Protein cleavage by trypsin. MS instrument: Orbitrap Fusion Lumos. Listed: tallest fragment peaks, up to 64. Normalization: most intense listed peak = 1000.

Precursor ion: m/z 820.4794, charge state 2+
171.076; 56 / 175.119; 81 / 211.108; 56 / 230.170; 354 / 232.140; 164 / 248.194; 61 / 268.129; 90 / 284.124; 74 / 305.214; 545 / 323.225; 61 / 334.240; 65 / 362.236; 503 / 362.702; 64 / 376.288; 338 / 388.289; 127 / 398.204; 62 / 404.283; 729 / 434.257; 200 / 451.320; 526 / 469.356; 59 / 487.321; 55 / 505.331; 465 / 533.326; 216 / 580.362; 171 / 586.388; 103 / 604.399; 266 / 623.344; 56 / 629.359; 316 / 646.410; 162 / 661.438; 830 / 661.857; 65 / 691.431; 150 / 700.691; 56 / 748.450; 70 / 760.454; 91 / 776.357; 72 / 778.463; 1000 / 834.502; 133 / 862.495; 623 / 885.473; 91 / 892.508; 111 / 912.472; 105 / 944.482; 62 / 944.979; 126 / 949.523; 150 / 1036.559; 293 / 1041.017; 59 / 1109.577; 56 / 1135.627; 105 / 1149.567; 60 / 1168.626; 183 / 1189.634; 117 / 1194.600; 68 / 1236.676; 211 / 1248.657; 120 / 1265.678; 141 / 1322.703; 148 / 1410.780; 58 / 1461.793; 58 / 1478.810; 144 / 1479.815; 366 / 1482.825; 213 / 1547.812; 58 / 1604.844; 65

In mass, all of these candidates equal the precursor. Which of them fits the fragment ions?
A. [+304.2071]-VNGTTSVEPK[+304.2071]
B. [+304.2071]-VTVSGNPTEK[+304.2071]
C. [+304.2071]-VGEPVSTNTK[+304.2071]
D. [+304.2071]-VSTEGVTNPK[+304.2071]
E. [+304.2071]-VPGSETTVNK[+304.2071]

The answer is B.

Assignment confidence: 0.99
Fragment annotation:
ion	m/z
y4	778.463
b1	404.283
b6	862.495
tag ion	305.214
y1	451.320
b2	505.331
a1	376.288
y7	1036.559
b3	604.399
y9	1236.676
y2	580.362
y6	949.523
b4	691.431
a6	834.502
b9	1189.634
y5	892.508
y8	1135.627
b3-H2O	586.388
y4-H2O	760.454
b5	748.450
b2-H2O	487.321